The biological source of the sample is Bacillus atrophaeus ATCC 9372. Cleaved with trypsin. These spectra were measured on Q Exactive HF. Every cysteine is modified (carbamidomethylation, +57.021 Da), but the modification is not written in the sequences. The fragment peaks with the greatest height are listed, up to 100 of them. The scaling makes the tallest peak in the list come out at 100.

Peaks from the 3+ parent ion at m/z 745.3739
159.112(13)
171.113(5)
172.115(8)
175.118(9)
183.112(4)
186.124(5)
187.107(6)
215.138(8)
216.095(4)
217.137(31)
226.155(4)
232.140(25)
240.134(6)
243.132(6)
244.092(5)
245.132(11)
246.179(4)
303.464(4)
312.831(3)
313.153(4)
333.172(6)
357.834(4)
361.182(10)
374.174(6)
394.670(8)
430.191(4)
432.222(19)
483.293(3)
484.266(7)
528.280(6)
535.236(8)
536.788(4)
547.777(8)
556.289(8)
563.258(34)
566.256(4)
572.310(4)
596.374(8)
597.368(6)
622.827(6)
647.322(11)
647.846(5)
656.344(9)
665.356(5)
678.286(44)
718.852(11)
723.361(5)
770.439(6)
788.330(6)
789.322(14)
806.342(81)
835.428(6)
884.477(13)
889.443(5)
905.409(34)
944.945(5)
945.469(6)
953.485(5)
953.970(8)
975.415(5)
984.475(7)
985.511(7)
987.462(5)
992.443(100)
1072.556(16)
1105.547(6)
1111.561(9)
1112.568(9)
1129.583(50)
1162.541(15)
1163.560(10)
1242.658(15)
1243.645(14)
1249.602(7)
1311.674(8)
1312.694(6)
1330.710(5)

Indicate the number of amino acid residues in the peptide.
22 residues in total.

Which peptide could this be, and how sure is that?
KPGSIISSNTSGISVQDMAEGR
Posterior probability: 99%
Other possibilities: none found

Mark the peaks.
y9 992.44
y7 806.34
b12 1129.58
y6 678.29
y5 563.26
y8 905.41
y2 232.14
y4 432.22
b11 1072.56
y11 1162.54
b13 1242.66
y7-NH3 789.32
internal-SV-CO 159.11
b9 884.48
y3 361.18
b12-NH3 1112.57
y1 175.12
b14-H2O++ 656.34
b12-H2O 1111.56
y7-H2O++ 394.67
b14-H2O 1311.67
b6 596.37
b12-H2O++ 556.29
y12 1249.60
b10-H2O++ 484.27
b14-NH3 1312.69
internal-SV 187.11
b8 770.44
b11-NH3++ 528.28
y10 1105.55
y7-H2O 788.33
y9-NH3 975.42
internal-GI 171.11
b14++ 665.36
internal-QD 244.09
b11++ 536.79
b2 226.16
internal-SVQD 430.19
internal-NT 216.10
b5 483.29